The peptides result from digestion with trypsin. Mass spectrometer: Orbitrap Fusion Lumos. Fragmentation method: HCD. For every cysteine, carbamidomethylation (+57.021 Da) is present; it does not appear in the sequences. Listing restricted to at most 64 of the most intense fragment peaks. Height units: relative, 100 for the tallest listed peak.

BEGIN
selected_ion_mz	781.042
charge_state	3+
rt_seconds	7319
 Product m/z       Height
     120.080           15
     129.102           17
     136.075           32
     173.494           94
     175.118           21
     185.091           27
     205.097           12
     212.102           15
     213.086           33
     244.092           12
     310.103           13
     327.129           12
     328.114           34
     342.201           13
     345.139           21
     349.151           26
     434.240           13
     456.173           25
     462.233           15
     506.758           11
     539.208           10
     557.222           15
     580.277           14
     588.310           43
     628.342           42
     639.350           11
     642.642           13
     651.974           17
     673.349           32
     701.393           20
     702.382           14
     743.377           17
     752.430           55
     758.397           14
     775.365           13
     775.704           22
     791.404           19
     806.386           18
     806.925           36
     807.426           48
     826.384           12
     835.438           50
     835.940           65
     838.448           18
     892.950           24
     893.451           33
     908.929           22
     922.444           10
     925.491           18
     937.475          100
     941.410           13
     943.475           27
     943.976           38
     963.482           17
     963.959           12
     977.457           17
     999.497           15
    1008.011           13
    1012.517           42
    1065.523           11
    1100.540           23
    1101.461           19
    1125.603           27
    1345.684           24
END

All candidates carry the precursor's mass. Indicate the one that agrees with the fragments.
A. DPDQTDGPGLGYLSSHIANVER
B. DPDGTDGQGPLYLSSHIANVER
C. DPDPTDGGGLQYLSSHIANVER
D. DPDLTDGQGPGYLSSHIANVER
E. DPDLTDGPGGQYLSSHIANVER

The answer is A. Looking at matched b and y ions, we get 19 for A, 10 for B, 10 for C, 12 for D and 10 for E.

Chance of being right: 0.99
Identified fragments: {"immonium Y": 136.075, "y1": 175.118, "a2": 185.091, "internal GPG": 212.102, "b2": 213.086, "b3-H2O": 310.103, "internal DGPG": 327.129, "b3": 328.114, "internal DQT": 345.139, "b4": 456.173, "y9++": 506.758, "b5-H2O": 539.208, "b5": 557.222, "y5": 588.310, "y12++": 673.349, "y6": 701.393, "y14++": 758.397, "parent-NH3+++": 775.365, "parent-NH3+++ iso1": 775.704, "y15++": 806.925, "y15++ iso1": 807.426, "y16++": 835.438, "y16++ iso1": 835.940, "y7": 838.448, "y17++": 892.950, "y17++ iso1": 893.451, "y8": 925.491, "y18++": 943.475, "y18++ iso1": 943.976, "y9": 1012.517, "y10": 1125.603, "y12": 1345.684}